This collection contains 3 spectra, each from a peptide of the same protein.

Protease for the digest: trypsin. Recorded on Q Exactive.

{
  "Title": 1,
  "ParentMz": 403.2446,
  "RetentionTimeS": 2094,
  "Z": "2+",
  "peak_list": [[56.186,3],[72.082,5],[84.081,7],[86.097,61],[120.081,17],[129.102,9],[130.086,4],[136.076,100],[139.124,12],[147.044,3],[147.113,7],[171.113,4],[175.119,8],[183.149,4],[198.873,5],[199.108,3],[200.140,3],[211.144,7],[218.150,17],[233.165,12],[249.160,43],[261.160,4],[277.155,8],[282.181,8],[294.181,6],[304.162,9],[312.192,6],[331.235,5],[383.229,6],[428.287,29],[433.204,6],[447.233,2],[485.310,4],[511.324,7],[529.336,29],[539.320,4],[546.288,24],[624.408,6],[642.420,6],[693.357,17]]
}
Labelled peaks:
147.11  y1 +K
218.15  y2 +A
331.24  y3 +L
428.29  y4 +P
529.34  y5 +T
642.42  y6 +L
277.16  b2 +YL
129.10  y1-H2O
130.09  y1-NH3
200.14  y2-H2O
511.32  y5-H2O
624.41  y6-H2O
249.16  a2
171.11  int. TP-CO
183.15  int. PL-CO
199.11  int. TP
211.14  int. PL
282.18  int. PLA
294.18  int. LTP-H2O
312.19  int. LTP
383.23  int. TPLA
84.08  imm(K-NH3)
86.10  imm(L/I)
136.08  imm(Y)
Candidate sequences:
1. YLTPLAK [0.99]

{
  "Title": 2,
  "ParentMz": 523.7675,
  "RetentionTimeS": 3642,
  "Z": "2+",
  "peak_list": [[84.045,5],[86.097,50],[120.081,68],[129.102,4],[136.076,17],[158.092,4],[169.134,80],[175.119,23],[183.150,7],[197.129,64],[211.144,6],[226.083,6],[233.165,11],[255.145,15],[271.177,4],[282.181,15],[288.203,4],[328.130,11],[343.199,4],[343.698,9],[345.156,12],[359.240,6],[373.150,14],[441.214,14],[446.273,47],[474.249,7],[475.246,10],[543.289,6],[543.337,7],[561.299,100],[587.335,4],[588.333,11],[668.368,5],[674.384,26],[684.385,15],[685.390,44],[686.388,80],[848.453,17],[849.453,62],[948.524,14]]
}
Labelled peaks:
175.12  y1 +R
288.20  y2 +I
359.24  y3 +A
446.27  y4 +S
561.30  y5 +D
674.38  y6 +I
226.08  b2 +[-17.0265]-QN
373.15  b3 +F
158.09  y1-NH3
271.18  y2-NH3
543.29  y5-H2O
84.05  a1
345.16  a3
86.10  imm(L/I)
120.08  imm(F)
Candidate sequences:
1. [-17.0265]-QNFIDSAIR [0.99]

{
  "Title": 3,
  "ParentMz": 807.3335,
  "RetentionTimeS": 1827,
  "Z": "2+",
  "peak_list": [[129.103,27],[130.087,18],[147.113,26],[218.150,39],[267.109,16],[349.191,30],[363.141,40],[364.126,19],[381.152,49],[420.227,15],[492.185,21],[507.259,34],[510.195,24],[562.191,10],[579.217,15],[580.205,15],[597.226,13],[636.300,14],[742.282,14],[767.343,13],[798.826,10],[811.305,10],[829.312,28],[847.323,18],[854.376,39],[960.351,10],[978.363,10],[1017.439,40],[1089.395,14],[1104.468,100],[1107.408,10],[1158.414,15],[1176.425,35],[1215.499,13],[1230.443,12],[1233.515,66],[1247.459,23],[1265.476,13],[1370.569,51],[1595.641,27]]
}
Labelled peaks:
147.11  y1 +K
218.15  y2 +A
349.19  y3 +M
420.23  y4 +A
507.26  y5 +S
636.30  y6 +E
767.34  y7 +M
854.38  y8 +S
1017.44  y9 +Y
1104.47  y10 +S
1233.52  y11 +E
1370.57  y12 +H
381.15  b3 +ENH
510.20  b4 +E
597.23  b5 +S
847.32  b7 +YS
978.36  b8 +M
1107.41  b9 +E
1265.48  b11 +SA
129.10  y1-H2O
130.09  y1-NH3
1215.50  y11-H2O
363.14  b3-H2O
364.13  b3-NH3
492.19  b4-H2O
579.22  b5-H2O
580.21  b5-NH3
742.28  b6-H2O
829.31  b7-H2O
960.35  b8-H2O
1089.40  b9-H2O
1176.43  b10-H2O
1247.46  b11-H2O
798.83  prec-NH3²⁺
267.11  int. HE
Candidate sequences:
1. ENHESYSMESAMAK [0.99]

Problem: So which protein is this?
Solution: Cyclohex-1-ene-1-carbonyl-CoA dehydrogenase (FUT82_13575, A0A0B7GZ80, Treponema phagedenis).

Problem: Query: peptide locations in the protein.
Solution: YLTPLAK (110-116), ENHESYSMESAMAK (307-320), QNFIDSAIR (633-641).

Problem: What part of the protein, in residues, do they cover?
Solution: 30 of 643 residues (5%).